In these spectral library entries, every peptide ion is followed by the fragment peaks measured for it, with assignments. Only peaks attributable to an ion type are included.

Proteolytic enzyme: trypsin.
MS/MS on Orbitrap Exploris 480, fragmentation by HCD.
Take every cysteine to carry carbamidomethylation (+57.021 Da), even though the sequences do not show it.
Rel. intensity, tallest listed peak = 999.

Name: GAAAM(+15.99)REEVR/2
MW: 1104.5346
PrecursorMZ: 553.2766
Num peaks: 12
129.07 24 b2
175.12 77 y1
200.10 40 b3
271.14 14 b4
274.19 164 y2
403.23 23 y3
521.28 999 parent-CH4SO++
671.35 15 y5-NH3
768.37 112 b8-CH4SO
832.37 36 b8
867.44 16 b9-CH4SO
931.43 12 b9
Conf.: 0.99

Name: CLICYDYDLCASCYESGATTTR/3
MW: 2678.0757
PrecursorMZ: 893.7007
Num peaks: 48
133.04 851 a1
136.08 776 imm. Y
175.12 153 y1
204.08 85 internal CA-CO
232.08 105 internal CA
246.13 450 a2
248.07 147 internal SC
274.12 505 b2
276.17 138 y2
279.10 208 internal YD
293.12 93 internal YE
296.11 161 internal CY-CO
301.10 171 internal CAS-H2O
319.11 102 internal CAS
324.10 103 internal CY
359.21 60 a3
377.22 163 y3
387.21 322 b3
389.15 70 internal DLC
394.13 138 internal DYD
439.13 195 internal CYD
478.27 339 y4
540.18 57 internal SCYE
547.24 160 b4
549.30 195 y5
552.22 135 internal ICYD
557.19 113 internal YDYD
602.20 57 internal CYDY
606.32 541 y6
675.35 66 y7-H2O
693.36 999 y7
710.30 87 b5
804.39 65 y8-H2O
822.40 958 y8
825.33 345 b6
985.46 804 y9
988.40 116 b7
1103.42 432 b8
1145.49 515 y10
1214.52 63 y11-H2O
1215.52 79 y11-H2O isotope
1216.51 144 b9
1232.53 681 y11
1285.54 127 y12-H2O
1303.56 375 y12
1445.59 67 y13-H2O
1463.59 221 y13
1576.69 66 y14
Conf.: 0.99

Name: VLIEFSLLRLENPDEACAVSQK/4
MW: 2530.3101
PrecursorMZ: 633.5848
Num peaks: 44
120.08 190 imm. F
129.10 240 y1-H2O
130.09 107 y1-NH3
133.04 372 imm. C(cam)
147.11 216 y1
185.09 100 internal PD-CO
185.17 967 a2
199.18 236 internal LI-CO
204.08 107 internal AC-CO
212.10 105 internal NP
213.09 396 internal PD
213.16 999 b2
215.14 234 internal IE-CO
216.10 115 internal SQ
227.18 132 internal LI
232.08 187 internal AC
243.14 358 internal IE
257.16 82 y2-H2O
258.15 157 y2-NH3
275.17 112 y2
324.12 84 internal PDE-H2O
326.24 130 b3
331.15 64 internal CAV
342.13 275 internal PDE
346.68 146 y6++
362.21 759 y3
455.29 118 b4
461.27 422 y4
513.28 88 internal RLEN
532.31 549 y5
536.34 69 b9++
543.75 66 y10-H2O++
552.76 142 y10++
692.34 714 y6
763.38 476 y7
874.42 120 y8-H2O
892.42 342 y8
965.50 96 y17++
1007.45 76 y9
1039.03 102 y18++
1039.54 180 y18++ isotope
1071.67 82 b9
1313.79 120 b11
1427.83 169 b12
Conf.: 0.99

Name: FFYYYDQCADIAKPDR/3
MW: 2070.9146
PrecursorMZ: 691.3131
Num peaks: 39
120.08 999 imm. F
133.04 25 imm. C(cam)
136.08 678 imm. Y
175.12 181 y1
244.09 29 internal DQ
267.15 677 a2
279.10 31 internal YD
283.15 78 internal FY-CO
295.15 287 b2
299.14 339 internal YY-CO
311.14 53 internal FY
327.14 110 internal YY
387.20 431 y3
404.13 36 internal DQC
407.16 42 internal YDQ
442.17 34 internal YYD
458.21 75 b3
497.29 27 y4-H2O
515.30 126 y4
523.26 52 y9++
578.29 57 y10-H2O++
578.78 97 y10-NH3++
586.34 172 y5
587.29 36 y10++
644.81 53 y11++
645.31 82 y11++ isotope
699.42 164 y6
726.34 100 y12++
726.84 151 y12++ isotope
807.87 89 y13++
814.45 141 y7
885.49 150 y8
1045.51 137 y9
1156.55 71 y10-NH3
1173.57 84 y10
1271.57 27 y11-NH3
1288.61 129 y11
1451.67 71 y12
1452.67 72 y12 isotope
Conf.: 0.99

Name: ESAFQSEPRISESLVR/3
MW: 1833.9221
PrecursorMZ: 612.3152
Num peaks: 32
120.08 937 imm. F
175.12 154 y1
189.09 130 a2
191.12 79 internal AF-CO
199.07 157 b2-H2O
216.10 24 internal QS
217.08 73 b2
219.11 31 internal AF
270.11 80 b3-H2O
276.14 79 internal FQ
288.12 47 b3
417.18 42 b4-H2O
474.31 79 y4
520.30 75 y9-NH3++
528.82 892 y9++
584.33 23 y10-H2O++
593.34 77 y10++
603.35 33 y5
627.85 44 y11-H2O++
636.85 999 y11++
690.38 55 y6
691.88 157 y12-H2O++
692.37 461 y12-NH3++
700.88 912 y12++
765.41 22 y13-H2O++
774.42 561 y13++
801.43 32 y14-NH3++
803.47 29 y7
809.94 394 y14++
853.46 159 y15++
1039.60 68 y9-NH3
1255.66 27 y11-NH3
Conf.: 0.99